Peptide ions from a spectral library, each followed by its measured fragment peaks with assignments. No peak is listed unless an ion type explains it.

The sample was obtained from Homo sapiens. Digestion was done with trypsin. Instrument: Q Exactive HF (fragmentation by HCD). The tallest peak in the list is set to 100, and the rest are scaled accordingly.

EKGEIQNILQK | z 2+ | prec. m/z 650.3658
m/z=129.102, I=100 (y1-H2O) / m/z=130.086, I=21 (y1-NH3) / m/z=147.112, I=30 (y1) / m/z=200.138, I=4 (internal-NI-CO) / m/z=228.133, I=5 (internal-NI) / m/z=240.133, I=67 (b2-H2O) / m/z=242.149, I=11 (internal-IQ) / m/z=257.160, I=17 (y2-H2O)
m/z=258.143, I=35 (b2) / m/z=275.170, I=19 (y2) / m/z=297.153, I=5 (b3-H2O) / m/z=315.164, I=5 (b3) / m/z=356.191, I=8 (internal-IQN) / m/z=388.254, I=22 (y3) / m/z=426.196, I=13 (b4-H2O) / m/z=444.205, I=5 (b4)
m/z=469.275, I=7 (internal-IQNI) / m/z=501.337, I=8 (y4) / m/z=539.280, I=8 (b5-H2O) / m/z=585.842, I=10 (y10^2) / m/z=615.381, I=14 (y5) / m/z=641.358, I=11 (parent-H2O^2) / m/z=726.415, I=10 (y6-NH3) / m/z=743.436, I=19 (y6)
m/z=781.379, I=6 (b7-H2O) / m/z=782.366, I=5 (b7-NH3) / m/z=799.391, I=5 (b7) / m/z=856.519, I=21 (y7) / m/z=894.466, I=7 (b8-H2O) / m/z=912.476, I=8 (b8) / m/z=985.566, I=6 (y8) / m/z=1007.550, I=5 (b9-H2O)
m/z=1025.562, I=11 (b9) / m/z=1042.584, I=50 (y9)
Probability: 99%